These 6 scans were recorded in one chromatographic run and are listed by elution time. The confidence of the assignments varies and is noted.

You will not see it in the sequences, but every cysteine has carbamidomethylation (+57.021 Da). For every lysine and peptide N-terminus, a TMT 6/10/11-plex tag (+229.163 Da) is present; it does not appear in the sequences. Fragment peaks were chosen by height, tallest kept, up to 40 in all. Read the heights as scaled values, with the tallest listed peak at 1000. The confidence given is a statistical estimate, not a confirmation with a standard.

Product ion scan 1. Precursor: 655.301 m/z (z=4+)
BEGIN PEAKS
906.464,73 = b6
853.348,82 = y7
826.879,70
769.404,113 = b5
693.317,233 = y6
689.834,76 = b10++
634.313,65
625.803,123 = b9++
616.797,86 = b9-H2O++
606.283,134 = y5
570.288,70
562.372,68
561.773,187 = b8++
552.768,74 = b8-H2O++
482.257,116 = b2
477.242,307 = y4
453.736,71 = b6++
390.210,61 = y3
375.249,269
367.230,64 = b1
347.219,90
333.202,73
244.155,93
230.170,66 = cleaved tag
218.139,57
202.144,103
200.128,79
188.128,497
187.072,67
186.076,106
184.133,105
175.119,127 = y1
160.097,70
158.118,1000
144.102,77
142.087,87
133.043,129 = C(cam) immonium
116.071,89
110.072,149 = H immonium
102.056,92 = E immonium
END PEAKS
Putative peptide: HDSSLHTDQQSGELCSESSQR as its M+1 isotope
Est. probability: 99%
Calculated monoisotopic mass: 2616.1673 Da
Bond coverage: 13 of 20
Residues the ladder does not order: S3-L5, T7-D8, S11-L14, S19-Q20

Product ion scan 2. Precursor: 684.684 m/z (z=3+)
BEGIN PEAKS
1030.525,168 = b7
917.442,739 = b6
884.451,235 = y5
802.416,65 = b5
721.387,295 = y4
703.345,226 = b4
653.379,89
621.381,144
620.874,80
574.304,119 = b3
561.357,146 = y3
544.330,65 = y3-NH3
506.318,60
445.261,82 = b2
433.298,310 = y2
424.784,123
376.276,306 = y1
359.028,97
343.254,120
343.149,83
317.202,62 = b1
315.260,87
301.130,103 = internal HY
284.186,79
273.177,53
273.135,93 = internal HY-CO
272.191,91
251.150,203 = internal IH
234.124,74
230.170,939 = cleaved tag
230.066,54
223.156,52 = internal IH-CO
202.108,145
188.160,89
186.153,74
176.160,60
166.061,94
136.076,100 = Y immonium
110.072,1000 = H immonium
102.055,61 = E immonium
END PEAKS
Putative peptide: SQEEVDIHYCQGK as its M+1 isotope
Est. probability: 99%
Calculated monoisotopic mass: 2050.0195 Da
Bond coverage: 12 of 12
Residues the ladder does not order: none

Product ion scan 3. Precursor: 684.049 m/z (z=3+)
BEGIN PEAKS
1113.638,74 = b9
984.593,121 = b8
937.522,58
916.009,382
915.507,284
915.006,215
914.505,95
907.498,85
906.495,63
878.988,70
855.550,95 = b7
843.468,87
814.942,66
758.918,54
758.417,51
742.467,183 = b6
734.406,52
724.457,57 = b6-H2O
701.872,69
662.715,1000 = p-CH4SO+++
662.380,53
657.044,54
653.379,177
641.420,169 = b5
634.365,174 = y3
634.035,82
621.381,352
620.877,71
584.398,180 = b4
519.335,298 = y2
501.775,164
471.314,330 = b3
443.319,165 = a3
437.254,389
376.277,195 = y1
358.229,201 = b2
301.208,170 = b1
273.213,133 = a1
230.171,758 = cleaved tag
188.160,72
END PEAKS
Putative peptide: AGLLGTLEEM[Oxidation]RDE[Methyl]K
Est. probability: 90%
Calculated monoisotopic mass: 2049.1182 Da
Bond coverage: 12 of 13
Residues the ladder does not order: M10-R11

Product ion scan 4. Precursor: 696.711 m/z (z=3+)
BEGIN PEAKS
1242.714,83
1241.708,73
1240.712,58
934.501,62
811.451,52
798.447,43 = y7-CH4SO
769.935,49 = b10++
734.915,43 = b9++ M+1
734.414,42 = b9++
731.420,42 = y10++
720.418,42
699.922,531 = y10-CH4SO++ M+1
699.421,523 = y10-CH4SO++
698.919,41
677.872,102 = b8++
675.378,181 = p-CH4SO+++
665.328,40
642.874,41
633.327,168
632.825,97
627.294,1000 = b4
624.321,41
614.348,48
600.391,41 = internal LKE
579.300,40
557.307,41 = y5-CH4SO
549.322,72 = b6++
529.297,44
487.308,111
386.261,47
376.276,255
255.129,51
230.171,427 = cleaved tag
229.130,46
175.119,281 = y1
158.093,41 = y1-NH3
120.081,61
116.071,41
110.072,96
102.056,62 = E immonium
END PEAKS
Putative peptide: GQD[Dehydrated]DLKEQLAM[Oxidation]VER
Est. probability: 20%
Other candidates: GQDD[Dehydrated]LKEQLAM[Oxidation]VER (20%)

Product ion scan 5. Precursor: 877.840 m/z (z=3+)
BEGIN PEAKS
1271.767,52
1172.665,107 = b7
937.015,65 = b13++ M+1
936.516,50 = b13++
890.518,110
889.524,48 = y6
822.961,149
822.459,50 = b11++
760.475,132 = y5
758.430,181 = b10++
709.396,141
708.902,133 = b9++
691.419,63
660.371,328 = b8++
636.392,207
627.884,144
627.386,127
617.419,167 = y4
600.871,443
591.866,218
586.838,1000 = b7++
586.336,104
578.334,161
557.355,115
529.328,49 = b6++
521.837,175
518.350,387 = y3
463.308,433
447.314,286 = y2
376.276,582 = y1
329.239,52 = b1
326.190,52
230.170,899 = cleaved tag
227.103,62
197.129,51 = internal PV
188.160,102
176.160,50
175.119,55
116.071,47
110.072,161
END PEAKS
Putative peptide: VGKEGQDFPVQVEE[Methyl]VAAK
Est. probability: 90%
Calculated monoisotopic mass: 2630.4888 Da
Bond coverage: 13 of 17
Residues the ladder does not order: G2-Q6

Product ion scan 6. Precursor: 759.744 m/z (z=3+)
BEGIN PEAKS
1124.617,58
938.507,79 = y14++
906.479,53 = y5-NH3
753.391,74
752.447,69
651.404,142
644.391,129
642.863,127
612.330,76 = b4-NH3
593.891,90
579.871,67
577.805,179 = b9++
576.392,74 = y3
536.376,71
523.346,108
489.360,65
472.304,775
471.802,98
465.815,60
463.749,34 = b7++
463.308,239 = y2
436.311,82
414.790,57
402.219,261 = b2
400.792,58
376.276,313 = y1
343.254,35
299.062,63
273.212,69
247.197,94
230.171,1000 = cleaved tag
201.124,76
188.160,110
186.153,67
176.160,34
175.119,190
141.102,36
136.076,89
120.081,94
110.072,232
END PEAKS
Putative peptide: GDARPAEIDSLW[Dioxidation]EISK
Est. probability: 40%

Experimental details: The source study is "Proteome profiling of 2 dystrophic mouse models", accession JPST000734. Sample source (organism): Mus musculus. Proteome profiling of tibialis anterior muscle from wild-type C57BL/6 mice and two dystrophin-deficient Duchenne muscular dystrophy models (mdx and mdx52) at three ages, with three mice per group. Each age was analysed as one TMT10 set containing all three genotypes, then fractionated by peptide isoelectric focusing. Recorded for this sample: strain: C57BL/6 background; material: tibialis anterior muscle; health: mixed: healthy and Duchenne muscular dystrophy models; time: 80 weeks of age; multiplexed genotypes: wild type, mdx, mdx52 (3 mice each); fraction: IEF fraction 59. Digest: trypsin. Fragmentation: HCD; instrument: Q Exactive.